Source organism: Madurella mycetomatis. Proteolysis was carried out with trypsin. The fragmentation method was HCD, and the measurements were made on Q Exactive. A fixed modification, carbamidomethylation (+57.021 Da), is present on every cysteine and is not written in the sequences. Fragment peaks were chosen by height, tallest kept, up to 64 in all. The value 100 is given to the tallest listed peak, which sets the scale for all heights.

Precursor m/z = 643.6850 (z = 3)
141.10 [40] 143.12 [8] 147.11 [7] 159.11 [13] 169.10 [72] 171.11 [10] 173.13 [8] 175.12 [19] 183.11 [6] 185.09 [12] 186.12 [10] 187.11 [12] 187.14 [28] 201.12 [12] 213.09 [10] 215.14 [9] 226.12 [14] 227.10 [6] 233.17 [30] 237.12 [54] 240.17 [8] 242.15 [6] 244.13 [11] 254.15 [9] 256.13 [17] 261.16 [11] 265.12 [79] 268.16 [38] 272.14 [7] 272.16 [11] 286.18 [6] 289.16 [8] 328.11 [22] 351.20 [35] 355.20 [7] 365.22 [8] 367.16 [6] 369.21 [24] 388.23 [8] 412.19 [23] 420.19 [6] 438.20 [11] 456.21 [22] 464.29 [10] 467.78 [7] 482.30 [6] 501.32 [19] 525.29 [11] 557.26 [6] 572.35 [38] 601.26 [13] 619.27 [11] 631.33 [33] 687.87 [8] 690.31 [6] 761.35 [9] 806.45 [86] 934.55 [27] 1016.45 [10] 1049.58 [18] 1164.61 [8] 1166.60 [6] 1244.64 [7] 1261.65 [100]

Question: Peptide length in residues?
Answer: Its length is 18 residues.

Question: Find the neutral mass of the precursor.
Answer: From (m/z − 1.00728) × 3 we get 1928.033 Da.

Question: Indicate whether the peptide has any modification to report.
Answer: No modifications to list.

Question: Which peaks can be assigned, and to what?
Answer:
| m/z | ion |
|---|---|
| 175.12 | y1 +R |
| 289.16 | y2 +N |
| 388.23 | y3 +V |
| 501.32 | y4 +L |
| 572.35 | y5 +A |
| 806.45 | y7 +YA |
| 934.55 | y8 +K |
| 467.78 | y8 2+ |
| 1049.58 | y9 +D |
| 525.29 | y9 2+ |
| 1164.61 | y10 +D |
| 1261.65 | y11 +P |
| 631.33 | y11 2+ |
| 687.87 | y12 2+ +I |
| 187.11 | b2 +VS |
| 355.20 | b4 +PA |
| 272.14 | y2-NH3 |
| 1244.64 | y11-NH3 |
| 169.10 | b2-H2O |
| 159.11 | a2 |
| 143.12 | internal AV-CO |
| 171.11 | internal AV |
| 173.13 | internal VT-CO |
| 183.11 | internal VT-H2O |
| 185.09 | internal SP |
| 187.14 | internal TI-CO |
| 201.12 | internal VT |
| 213.09 | internal PD |
| 215.14 | internal TI |
| 244.13 | internal DK |
| 254.15 | internal AVT-H2O |
| 256.13 | internal SPA |
| 268.16 | internal PAV |
| 272.16 | internal AVT |
| 328.11 | internal PDD |
| 369.21 | internal PAVT |
| 456.21 | internal PDDK |
| 482.30 | internal PAVTI |
| 619.27 | internal PDDKY |
| 690.31 | internal PDDKYA |

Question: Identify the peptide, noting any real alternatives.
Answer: VSPAVTIPDDKYAALVNR
Assignment confidence: very strong, 99%